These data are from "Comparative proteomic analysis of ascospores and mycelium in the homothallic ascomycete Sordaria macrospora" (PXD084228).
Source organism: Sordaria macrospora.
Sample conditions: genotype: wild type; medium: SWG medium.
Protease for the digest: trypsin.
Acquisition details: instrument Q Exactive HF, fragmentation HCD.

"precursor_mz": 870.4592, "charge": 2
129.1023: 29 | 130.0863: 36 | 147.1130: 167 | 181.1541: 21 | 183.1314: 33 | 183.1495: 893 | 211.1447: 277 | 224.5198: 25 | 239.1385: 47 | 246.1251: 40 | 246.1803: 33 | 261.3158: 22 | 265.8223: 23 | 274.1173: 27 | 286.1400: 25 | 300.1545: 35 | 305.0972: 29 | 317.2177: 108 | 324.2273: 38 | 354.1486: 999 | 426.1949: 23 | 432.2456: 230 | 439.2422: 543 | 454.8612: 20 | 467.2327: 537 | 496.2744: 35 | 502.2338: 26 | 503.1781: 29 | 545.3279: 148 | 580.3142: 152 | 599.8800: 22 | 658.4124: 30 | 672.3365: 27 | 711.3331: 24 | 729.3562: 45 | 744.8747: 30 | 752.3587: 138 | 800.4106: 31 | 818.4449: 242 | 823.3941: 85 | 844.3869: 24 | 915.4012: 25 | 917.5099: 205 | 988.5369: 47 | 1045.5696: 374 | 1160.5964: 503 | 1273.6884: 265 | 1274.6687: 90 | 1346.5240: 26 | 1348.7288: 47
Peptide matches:
- C[Pyro-carbamidomethyl]LPILDGAVC[Carbamidomethyl]ILDAVK, 70%
Observed mass: 1738.904 Da
Marked peaks: b3 = 354.1486, internal LP-CO = 183.1495, b4 = 467.2327, y11 = 1160.5964, y10 = 1045.5696, internal LP = 211.1447, y12 = 1273.6884, y7 = 818.4449, y4 = 432.2456, y8 = 917.5099, y1 = 147.1130, b5 = 580.3142, y5 = 545.3279, b7 = 752.3587, y3 = 317.2177, b8 = 823.3941, y9 = 988.5369, internal LPI = 324.2273, y1-NH3 = 130.0863, internal LDA = 300.1545, internal PILDG = 496.2744, y2 = 246.1803, y6 = 658.4124, y1-H2O = 129.1023, internal C[Carbamidomethyl]ILD = 502.2338, internal LDG = 286.1400